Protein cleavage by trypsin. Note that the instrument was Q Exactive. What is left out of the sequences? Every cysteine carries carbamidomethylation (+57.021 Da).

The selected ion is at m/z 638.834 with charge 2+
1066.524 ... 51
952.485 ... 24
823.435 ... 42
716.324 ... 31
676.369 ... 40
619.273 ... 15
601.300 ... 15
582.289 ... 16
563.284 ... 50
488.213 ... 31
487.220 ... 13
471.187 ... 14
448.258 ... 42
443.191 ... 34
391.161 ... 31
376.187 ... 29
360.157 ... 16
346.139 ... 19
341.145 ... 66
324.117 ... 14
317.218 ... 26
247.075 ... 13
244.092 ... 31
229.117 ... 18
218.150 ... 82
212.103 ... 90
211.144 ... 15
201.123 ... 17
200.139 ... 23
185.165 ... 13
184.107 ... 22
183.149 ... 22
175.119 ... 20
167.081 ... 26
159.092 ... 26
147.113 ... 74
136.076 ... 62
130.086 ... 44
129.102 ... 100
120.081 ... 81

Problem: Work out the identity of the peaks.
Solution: 147.113 = y1 +K, 218.150 = y2 +A, 317.218 = y3 +V, 448.258 = y4 +M, 563.284 = y5 +D, 676.369 = y6 +I, 823.435 = y7 +F, 952.485 = y8 +E, 1066.524 = y9 +N, 582.289 = y10^2 +P, 211.144 = b2 +IP, 601.300 = b5 +NEF, 129.102 = y1-H2O, 130.086 = y1-NH3, 200.139 = y2-H2O, 201.123 = y2-NH3, 183.149 = a2, 184.107 = int PN-CO, 212.103 = int PN, 229.117 = int ID, 244.092 = int NE, 247.075 = int DM, 341.145 = int PNE, 360.157 = int IDM, 376.187 = int FID, 391.161 = int NEF, 488.213 = int PNEF, 716.324 = int PNEFID, 120.081 = immonium F

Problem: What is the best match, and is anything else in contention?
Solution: IPNEFIDMVAK 0.99

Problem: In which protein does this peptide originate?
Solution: Chromosomal replication initiator protein DnaA (dnaA, O87546), residues 314 to 324.

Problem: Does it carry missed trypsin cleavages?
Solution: None present.

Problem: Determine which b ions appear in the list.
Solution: b2 and b5.

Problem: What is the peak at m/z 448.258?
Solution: m/z 448.258 is labelled y4, which refers to the last 4 residues (MVAK), charge 1+.